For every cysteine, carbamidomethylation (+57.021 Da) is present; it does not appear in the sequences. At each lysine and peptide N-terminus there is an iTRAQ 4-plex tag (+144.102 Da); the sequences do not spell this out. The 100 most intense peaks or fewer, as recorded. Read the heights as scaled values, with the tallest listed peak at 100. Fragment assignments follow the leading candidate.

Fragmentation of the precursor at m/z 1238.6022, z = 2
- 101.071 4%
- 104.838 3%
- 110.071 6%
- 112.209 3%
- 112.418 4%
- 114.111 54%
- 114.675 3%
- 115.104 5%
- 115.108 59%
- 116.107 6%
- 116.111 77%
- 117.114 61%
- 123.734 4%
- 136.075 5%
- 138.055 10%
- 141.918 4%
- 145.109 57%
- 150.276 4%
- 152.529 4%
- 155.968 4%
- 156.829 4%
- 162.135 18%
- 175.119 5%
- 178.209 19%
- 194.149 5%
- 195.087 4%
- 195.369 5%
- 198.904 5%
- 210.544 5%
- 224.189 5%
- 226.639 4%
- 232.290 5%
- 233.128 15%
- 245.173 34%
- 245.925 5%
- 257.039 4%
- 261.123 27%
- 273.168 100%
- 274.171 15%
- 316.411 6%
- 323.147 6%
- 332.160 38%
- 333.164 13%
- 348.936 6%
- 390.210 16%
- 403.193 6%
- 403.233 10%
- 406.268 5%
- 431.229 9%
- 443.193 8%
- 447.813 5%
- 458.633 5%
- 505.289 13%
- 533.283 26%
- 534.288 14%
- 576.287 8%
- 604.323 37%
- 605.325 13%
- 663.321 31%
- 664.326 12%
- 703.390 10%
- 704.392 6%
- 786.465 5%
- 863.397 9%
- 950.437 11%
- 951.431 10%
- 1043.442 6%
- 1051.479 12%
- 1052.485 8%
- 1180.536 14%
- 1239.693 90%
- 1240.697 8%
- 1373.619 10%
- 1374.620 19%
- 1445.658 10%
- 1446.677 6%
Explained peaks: 175.119 [y1 +R], 390.210 [y4 +GTG], 576.287 [y5 +W], 663.321 [y6 +S], 863.397 [y8 +AE], 950.437 [y9 +S], 1051.479 [y10 +T], 1373.619 [y13 +GHQ], 273.168 [b1 +Q], 533.283 [b3 +PY], 604.323 [b4 +A], 703.390 [b5 +V], 245.173 [a1], 505.289 [a3], 195.087 [GH internal], 233.128 [PY-CO internal], 261.123 [PY internal], 323.147 [GHQ internal], 332.160 [PYA internal], 431.229 [PYAV internal], 101.071 [Q immonium], 110.071 [H immonium], 136.075 [Y immonium], 145.109 [tag ion], 114.111 [reporter], 115.104 [reporter], 115.108 [reporter], 116.107 [reporter], 116.111 [reporter], 117.114 [reporter], 274.171 [b1 M+1], 333.164 [PYA internal M+1], 534.288 [b3 M+1], 605.325 [b4 M+1], 664.326 [y6 M+1], 704.392 [b5 M+1], 1052.485 [y10 M+1]
Call: QPYAVSELAGHQTSAESWGTGR (near certain, 99%)
Mass error: -0.1 ppm | Protein match: Large ribosomal subunit protein uL4 (Rpl4, Q9D8E6) | Residues: 50-71 | Taxon: Mus musculus | Order taken from the database: P2-Y3, S6-A9, G10-Q12, A15-E16, G19-G21

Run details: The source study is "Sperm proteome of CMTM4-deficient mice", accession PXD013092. Material from Mus musculus was analysed. Conditions of this sample: material: sperm; itraq mix: Cmtm4 knockout and wild type. Proteins were cut into peptides with trypsin. The instrument used was Q Exactive.